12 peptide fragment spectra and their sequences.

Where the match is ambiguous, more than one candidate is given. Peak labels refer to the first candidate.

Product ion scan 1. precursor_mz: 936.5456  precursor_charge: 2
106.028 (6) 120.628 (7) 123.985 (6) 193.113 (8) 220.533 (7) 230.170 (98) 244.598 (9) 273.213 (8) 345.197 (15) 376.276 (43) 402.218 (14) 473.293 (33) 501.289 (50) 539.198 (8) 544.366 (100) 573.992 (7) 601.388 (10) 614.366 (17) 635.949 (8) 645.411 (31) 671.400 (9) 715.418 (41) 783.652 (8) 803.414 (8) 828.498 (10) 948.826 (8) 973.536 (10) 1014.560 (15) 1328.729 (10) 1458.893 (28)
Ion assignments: [(376.276, "y1 +K[TMT6plex]"), (544.366, "y3 +PA"), (645.411, "y4 +T"), (973.536, "y7 +N[Deamidated]NV"), (345.197, "b1 +[TMT6plex]-D"), (402.218, "b2 +G"), (501.289, "b3 +V"), (614.366, "b4 +L"), (715.418, "b5 +T"), (828.498, "b6 +L"), (1014.560, "b8 +AN[Deamidated]"), (1328.729, "b11 +NVT"), (473.293, "a3"), (230.170, "intact tag")]
Rank 1: [TMT6plex]-DGVLTLAN[Deamidated]NVTPAK[TMT6plex]
Estimated confidence: 0.95

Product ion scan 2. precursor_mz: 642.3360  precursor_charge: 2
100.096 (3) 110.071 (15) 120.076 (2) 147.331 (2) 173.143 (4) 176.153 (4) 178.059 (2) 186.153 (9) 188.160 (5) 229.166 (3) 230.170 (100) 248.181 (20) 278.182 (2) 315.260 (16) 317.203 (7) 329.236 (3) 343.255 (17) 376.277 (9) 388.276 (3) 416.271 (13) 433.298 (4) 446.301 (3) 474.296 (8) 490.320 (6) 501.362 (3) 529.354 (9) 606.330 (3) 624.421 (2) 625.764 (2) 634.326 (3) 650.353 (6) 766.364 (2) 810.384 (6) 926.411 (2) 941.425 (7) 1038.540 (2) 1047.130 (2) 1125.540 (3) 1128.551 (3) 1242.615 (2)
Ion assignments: [(376.277, "y1 +K[TMT6plex]"), (433.298, "y2 +G"), (490.320, "y3 +G"), (650.353, "y4 +C[Carbamidomethyl]"), (810.384, "y5 +C[Carbamidomethyl]"), (941.425, "y6 +M"), (343.255, "b1 +[TMT6plex]-I"), (474.296, "b2 +M"), (634.326, "b3 +C[Carbamidomethyl]"), (416.271, "y2-NH3"), (315.260, "a1"), (446.301, "a2"), (606.330, "a3"), (230.170, "intact tag")]
Rank 1: [TMT6plex]-IMC[Carbamidomethyl]C[Carbamidomethyl]GGK[TMT6plex]
Estimated confidence: 0.99

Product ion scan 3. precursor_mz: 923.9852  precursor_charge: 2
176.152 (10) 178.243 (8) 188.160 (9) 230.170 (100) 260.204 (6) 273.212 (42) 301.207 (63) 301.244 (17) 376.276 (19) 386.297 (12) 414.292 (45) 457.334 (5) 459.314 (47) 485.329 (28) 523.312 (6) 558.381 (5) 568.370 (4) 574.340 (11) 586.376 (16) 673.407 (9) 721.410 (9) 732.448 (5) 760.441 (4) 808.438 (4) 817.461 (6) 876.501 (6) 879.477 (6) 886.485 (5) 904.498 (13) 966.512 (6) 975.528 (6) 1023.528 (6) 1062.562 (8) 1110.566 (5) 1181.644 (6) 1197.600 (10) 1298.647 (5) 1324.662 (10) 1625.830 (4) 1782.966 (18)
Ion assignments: [(376.276, "y1 +K[TMT6plex]"), (523.312, "y2 +M[Oxidation]"), (301.207, "b1 +[TMT6plex]-A"), (414.292, "b2 +L"), (485.329, "b3 +A"), (586.376, "b4 +T"), (673.407, "b5 +S"), (760.441, "b6 +S"), (817.461, "b7 +G"), (904.498, "b8 +S"), (975.528, "b9 +A"), (1062.562, "b10 +S"), (1324.662, "b12 +FD"), (459.314, "y2-CH4SO"), (574.340, "y3-CH4SO"), (721.410, "y4-CH4SO"), (808.438, "y5-CH4SO"), (879.477, "y6-CH4SO"), (966.512, "y7-CH4SO"), (1023.528, "y8-CH4SO"), (1110.566, "y9-CH4SO"), (1197.600, "y10-CH4SO"), (1298.647, "y11-CH4SO"), (568.370, "b4-H2O"), (886.485, "b8-H2O"), (273.212, "a1"), (386.297, "a2"), (457.334, "a3"), (558.381, "a4"), (732.448, "a6"), (876.501, "a8"), (230.170, "intact tag")]
Rank 1: [TMT6plex]-ALATSSGSASFDM[Oxidation]K[TMT6plex]
Estimated confidence: 0.99

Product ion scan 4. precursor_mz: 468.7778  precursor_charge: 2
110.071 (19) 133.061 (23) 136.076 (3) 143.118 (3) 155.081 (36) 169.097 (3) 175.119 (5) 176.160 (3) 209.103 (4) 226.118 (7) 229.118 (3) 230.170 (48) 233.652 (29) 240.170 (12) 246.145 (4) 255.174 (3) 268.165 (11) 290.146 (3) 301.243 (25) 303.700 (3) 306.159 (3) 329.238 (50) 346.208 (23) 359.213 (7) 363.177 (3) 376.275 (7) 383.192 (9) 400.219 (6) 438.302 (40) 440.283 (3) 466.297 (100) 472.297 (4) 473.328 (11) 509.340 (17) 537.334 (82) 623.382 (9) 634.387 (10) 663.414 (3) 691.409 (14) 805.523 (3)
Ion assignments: [(133.061, "y1 +N"), (246.145, "y2 +L"), (400.219, "y4 +PG"), (329.238, "b1 +[TMT6plex]-V"), (466.297, "b2 +H"), (537.334, "b3 +A"), (634.387, "b4 +P"), (691.409, "b5 +G"), (346.208, "b5^2"), (229.118, "y2-NH3"), (383.192, "y4-NH3"), (301.243, "a1"), (438.302, "a2"), (509.340, "a3"), (663.414, "a5"), (155.081, "internal-PG"), (169.097, "internal-AP"), (209.103, "internal-HA"), (226.118, "internal-APG"), (268.165, "internal-PGL"), (363.177, "internal-HAPG"), (110.071, "immonium H"), (230.170, "intact tag")]
Rank 1: [TMT6plex]-VHAPGLN
Estimated confidence: 0.99

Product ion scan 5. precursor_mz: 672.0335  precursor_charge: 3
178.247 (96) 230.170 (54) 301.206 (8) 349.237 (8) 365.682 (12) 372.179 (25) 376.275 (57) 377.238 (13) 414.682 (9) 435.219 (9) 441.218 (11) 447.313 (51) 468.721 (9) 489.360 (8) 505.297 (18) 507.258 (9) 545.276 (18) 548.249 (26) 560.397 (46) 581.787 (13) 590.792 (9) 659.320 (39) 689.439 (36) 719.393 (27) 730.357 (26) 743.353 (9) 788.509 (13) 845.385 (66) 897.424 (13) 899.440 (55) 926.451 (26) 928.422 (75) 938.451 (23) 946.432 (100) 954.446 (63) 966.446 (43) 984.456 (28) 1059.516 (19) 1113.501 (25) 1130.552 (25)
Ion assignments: [(376.275, "y1 +K[TMT6plex]"), (447.313, "y2 +A"), (560.397, "y3 +L"), (689.439, "y4 +E"), (788.509, "y5 +V"), (377.238, "b1 +[TMT6plex]-F"), (505.297, "b2 +Q"), (743.353, "b4 +VD[Cation:Al]"), (984.456, "b7 +PSG"), (1113.501, "b8 +E"), (966.446, "b7-H2O"), (230.170, "intact tag")]
Rank 1: [TMT6plex]-FQVDPSGEIVELAK[TMT6plex], carrying an aluminium ion in place of three protons (+23.958 Da) at an undetermined site
Estimated confidence: 0.90

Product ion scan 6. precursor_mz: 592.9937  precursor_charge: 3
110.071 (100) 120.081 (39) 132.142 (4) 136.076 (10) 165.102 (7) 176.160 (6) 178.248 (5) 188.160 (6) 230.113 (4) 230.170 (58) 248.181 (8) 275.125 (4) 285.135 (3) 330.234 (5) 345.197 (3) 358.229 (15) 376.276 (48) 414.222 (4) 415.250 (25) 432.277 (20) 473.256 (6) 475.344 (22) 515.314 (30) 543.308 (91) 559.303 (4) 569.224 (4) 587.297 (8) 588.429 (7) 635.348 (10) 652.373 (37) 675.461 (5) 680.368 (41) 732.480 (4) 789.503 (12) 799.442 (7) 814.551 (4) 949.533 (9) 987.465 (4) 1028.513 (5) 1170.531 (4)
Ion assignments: [(376.276, "y1 +K[TMT6plex]"), (475.344, "y2 +V"), (588.429, "y3 +L"), (675.461, "y4 +S"), (732.480, "y5 +G"), (789.503, "y6 +G"), (949.533, "y7 +C[Carbamidomethyl]"), (358.229, "b1 +[TMT6plex]-Q"), (415.250, "b2 +G"), (543.308, "b3 +Q"), (680.368, "b4 +H"), (414.222, "b5^2 +F"), (987.465, "b6 +C[Carbamidomethyl]"), (1170.531, "b9-H2O"), (330.234, "a1"), (515.314, "a3"), (652.373, "a4"), (285.135, "internal-HF"), (110.071, "immonium H"), (120.081, "immonium F"), (230.170, "intact tag")]
Rank 1: [TMT6plex]-QGQHFC[Carbamidomethyl]GGSLVK[TMT6plex] as its M+1 isotope
Estimated confidence: 0.99

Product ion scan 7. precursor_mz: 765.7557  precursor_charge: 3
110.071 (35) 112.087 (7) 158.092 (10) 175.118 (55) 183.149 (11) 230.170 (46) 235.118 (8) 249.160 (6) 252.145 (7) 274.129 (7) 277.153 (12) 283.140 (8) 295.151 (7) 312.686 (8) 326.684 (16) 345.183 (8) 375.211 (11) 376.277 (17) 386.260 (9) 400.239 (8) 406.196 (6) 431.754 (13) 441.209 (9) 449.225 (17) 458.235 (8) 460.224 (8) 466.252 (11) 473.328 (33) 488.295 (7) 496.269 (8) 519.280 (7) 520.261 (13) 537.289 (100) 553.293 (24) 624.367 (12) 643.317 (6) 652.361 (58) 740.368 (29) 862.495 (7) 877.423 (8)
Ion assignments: [(175.118, "y1 +R"), (458.235, "y4 +PAD"), (643.317, "y6 +GQ"), (740.368, "y7 +P"), (877.423, "y8 +H"), (496.269, "b2 +[TMT6plex]-EH"), (553.293, "b3 +G"), (277.153, "b3^2"), (652.361, "b4 +V"), (326.684, "b4^2"), (375.211, "b5^2 +P"), (862.495, "b6 +I"), (431.754, "b6^2"), (488.295, "b7^2 +L"), (158.092, "y1-NH3"), (441.209, "y4-NH3"), (624.367, "a4"), (235.118, "internal-HP"), (283.140, "internal-PGQ"), (110.071, "immonium H"), (112.087, "immonium R-NH3"), (230.170, "intact tag")]
Rank 1: [TMT6plex]-EHGVPILISEIHPGQPADR as its M+1 isotope
Estimated confidence: 0.99

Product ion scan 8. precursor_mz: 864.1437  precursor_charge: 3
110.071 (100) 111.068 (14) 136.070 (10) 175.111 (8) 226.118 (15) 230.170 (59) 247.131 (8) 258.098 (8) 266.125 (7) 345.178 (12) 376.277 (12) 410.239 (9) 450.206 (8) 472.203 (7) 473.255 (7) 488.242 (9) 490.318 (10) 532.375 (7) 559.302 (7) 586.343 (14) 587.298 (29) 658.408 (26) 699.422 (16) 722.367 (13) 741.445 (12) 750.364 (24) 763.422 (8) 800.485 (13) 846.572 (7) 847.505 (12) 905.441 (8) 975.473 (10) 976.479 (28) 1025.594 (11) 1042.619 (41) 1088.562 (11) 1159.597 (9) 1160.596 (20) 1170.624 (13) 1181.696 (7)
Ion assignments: [(532.375, "y2 +K[TMT6plex]R"), (1042.619, "y7"), (473.255, "b2 +[TMT6plex]-DQ"), (587.298, "b3 +N"), (750.364, "b4 +Y"), (975.473, "b7 +PGA"), (1088.562, "b8 +I"), (1159.597, "b9 +A"), (1025.594, "y7-NH3"), (559.302, "a3"), (722.367, "a4"), (226.118, "internal-PGA"), (410.239, "internal-PGAIA"), (110.071, "immonium H"), (230.170, "intact tag"), (976.479, "b7 iso1"), (1160.596, "b9 iso1")]
Rank 1: [TMT6plex]-DQNYPGAIAIHHPNVAEK[TMT6plex]R as its M+2 isotope
Estimated confidence: 0.90

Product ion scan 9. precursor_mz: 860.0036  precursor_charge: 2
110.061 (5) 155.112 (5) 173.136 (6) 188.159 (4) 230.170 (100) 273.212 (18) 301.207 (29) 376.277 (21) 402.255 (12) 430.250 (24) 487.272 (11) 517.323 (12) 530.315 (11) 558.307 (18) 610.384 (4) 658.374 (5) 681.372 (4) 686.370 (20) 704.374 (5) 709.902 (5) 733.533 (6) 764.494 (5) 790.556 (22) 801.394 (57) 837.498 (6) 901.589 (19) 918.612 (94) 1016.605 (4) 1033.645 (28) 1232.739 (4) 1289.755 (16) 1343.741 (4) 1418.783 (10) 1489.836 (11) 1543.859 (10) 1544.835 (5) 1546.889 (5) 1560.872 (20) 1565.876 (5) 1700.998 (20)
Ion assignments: [(376.277, "y1 +K[TMT6plex]"), (733.533, "y2 +K[TMT6plex]"), (790.556, "y3 +G"), (918.612, "y4 +Q"), (1033.645, "y5 +N[Deamidated]"), (517.323, "y5^2"), (1232.739, "y7 +AQ"), (1289.755, "y8 +G"), (1418.783, "y9 +E"), (709.902, "y9^2"), (301.207, "b1 +[TMT6plex]-A"), (430.250, "b2 +E"), (487.272, "b3 +G"), (558.307, "b4 +A"), (686.370, "b5 +Q"), (801.394, "b6 +N[Deamidated]"), (1343.741, "b9 +QGK[TMT6plex]"), (901.589, "y4-NH3"), (1016.605, "y5-NH3"), (273.212, "a1"), (402.255, "a2"), (530.315, "a4"), (658.374, "a5"), (230.170, "intact tag")]
Rank 1: [TMT6plex]-AEGAQN[Deamidated]QGK[TMT6plex]K[TMT6plex]
Estimated confidence: 0.99

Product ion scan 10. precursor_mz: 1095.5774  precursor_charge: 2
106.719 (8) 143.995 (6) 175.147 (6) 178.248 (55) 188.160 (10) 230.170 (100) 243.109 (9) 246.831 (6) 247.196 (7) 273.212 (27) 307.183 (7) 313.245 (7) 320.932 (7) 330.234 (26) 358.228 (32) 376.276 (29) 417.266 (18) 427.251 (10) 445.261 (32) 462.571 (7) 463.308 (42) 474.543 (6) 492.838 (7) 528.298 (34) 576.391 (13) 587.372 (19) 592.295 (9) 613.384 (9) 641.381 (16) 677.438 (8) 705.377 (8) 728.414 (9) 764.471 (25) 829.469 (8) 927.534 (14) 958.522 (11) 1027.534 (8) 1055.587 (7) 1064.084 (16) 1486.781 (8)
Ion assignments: [(376.276, "y1 +K[TMT6plex]"), (463.308, "y2 +S"), (576.391, "y3 +L"), (677.438, "y4 +T"), (764.471, "y5 +S"), (927.534, "y6 +Y"), (1055.587, "y7 +Q"), (528.298, "y7^2"), (358.228, "b1 +[TMT6plex]-Q"), (445.261, "b2 +S"), (592.295, "b3 +M[Oxidation]"), (705.377, "b4 +I"), (427.251, "b2-H2O"), (641.381, "b4-CH4SO"), (728.414, "b5-CH4SO"), (330.234, "a1"), (417.266, "a2"), (243.109, "internal-QN"), (230.170, "intact tag")]
Rank 1: [TMT6plex]-QSM[Oxidation]ISTQNQYSTLSK[TMT6plex]
Estimated confidence: 0.99

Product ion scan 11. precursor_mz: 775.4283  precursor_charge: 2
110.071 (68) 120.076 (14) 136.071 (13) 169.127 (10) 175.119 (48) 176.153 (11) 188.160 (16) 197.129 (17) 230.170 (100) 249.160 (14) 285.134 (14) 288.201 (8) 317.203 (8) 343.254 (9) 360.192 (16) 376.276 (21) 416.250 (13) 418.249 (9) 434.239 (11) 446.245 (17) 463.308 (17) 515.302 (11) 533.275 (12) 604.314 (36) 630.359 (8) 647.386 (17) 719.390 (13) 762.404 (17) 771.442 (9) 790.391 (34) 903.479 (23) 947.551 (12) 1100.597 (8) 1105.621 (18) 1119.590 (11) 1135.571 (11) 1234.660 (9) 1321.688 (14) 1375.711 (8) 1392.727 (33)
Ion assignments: [(175.119, "y1 +R"), (288.201, "y2 +I"), (647.386, "y5 +PVY"), (317.203, "b1 +[TMT6plex]-S"), (446.245, "b2 +E"), (533.275, "b3 +S"), (604.314, "b4 +A"), (790.391, "b5 +W"), (903.479, "b6 +L"), (434.239, "y3-NH3"), (630.359, "y5-NH3"), (418.249, "a2"), (360.192, "internal-PVY"), (230.170, "intact tag")]
Rank 1: [TMT6plex]-SESAWLPVYIR
Estimated confidence: 0.90

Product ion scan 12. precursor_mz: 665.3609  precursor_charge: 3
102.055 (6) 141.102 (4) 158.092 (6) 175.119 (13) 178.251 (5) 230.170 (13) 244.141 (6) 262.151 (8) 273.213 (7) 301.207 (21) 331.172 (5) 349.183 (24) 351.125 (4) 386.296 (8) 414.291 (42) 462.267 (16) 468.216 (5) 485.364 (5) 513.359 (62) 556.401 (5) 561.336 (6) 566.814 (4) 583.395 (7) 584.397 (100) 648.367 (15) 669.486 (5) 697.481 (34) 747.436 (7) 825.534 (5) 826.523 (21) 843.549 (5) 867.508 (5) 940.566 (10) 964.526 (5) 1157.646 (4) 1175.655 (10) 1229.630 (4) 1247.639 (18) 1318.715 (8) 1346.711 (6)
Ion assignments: [(175.119, "y1 +R"), (262.151, "y2 +S"), (349.183, "y3 +S"), (462.267, "y4 +I"), (561.336, "y5 +V"), (648.367, "y6 +S"), (747.436, "y7 +V"), (301.207, "b1 +[TMT6plex]-A"), (414.291, "b2 +I"), (513.359, "b3 +V"), (584.397, "b4 +A"), (697.481, "b5 +I"), (826.523, "b6 +E"), (940.566, "b7 +N"), (1247.639, "b10 +PAD[Cation:Al]"), (1346.711, "b11 +V"), (158.092, "y1-NH3"), (244.141, "y2-H2O"), (331.172, "y3-H2O"), (1229.630, "b10-H2O"), (273.213, "a1"), (386.296, "a2"), (485.364, "a3"), (556.401, "a4"), (669.486, "a5"), (1318.715, "a11"), (102.055, "immonium E"), (230.170, "intact tag")]
Rank 1: [TMT6plex]-AIVAIENPADVSVISSR with an aluminium ion in place of three protons (+23.958 Da); the site is not settled
Estimated confidence: 0.90

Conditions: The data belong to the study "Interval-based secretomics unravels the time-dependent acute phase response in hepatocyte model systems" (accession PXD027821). Organism of origin: Homo sapiens. Proteins were cut into peptides with trypsin. The spectra were recorded on Q Exactive.